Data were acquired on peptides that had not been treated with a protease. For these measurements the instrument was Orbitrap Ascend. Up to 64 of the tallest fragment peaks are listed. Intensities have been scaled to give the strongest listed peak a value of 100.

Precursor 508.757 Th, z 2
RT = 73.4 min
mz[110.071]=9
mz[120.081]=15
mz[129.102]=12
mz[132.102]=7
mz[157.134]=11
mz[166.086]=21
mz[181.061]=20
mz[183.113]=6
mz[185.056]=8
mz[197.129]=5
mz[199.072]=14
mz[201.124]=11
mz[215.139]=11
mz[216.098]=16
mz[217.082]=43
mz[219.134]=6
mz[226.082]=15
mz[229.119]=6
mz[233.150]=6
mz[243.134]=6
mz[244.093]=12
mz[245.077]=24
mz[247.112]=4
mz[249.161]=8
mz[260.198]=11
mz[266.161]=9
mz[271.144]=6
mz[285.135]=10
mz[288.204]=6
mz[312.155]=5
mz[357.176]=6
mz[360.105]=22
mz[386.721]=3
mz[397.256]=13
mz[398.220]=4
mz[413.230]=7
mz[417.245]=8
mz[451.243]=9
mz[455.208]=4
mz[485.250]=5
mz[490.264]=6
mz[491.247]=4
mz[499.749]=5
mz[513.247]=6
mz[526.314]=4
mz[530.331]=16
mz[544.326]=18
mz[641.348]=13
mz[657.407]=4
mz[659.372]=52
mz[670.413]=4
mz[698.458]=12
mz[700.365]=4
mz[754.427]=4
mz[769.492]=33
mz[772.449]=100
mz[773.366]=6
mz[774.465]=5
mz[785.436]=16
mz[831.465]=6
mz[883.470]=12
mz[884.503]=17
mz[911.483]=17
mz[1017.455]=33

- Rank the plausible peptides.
  DEDLFHKL, 99%

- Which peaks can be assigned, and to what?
  132.102 = y(1), 260.198 = y(2), 397.256 = y(3), 544.326 = y(4), 657.407 = y(5), 386.721 = y(6)^2+, 451.243 = y(7)^2+, 245.077 = b(2), 360.105 = b(3), 526.314 = y(4)-H2O, 754.427 = y(6)-H2O, 883.470 = y(7)-H2O, 217.082 = a(2), 499.749 = parent-H2O^2+, 398.220 = int LFH, 413.230 = int FHK, 513.247 = int DLFH, 110.071 = H immonium, 120.081 = F immonium

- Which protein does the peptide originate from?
  Fermitin family homolog 1 (FERMT1, Q9BQL6), residues 665 to 672.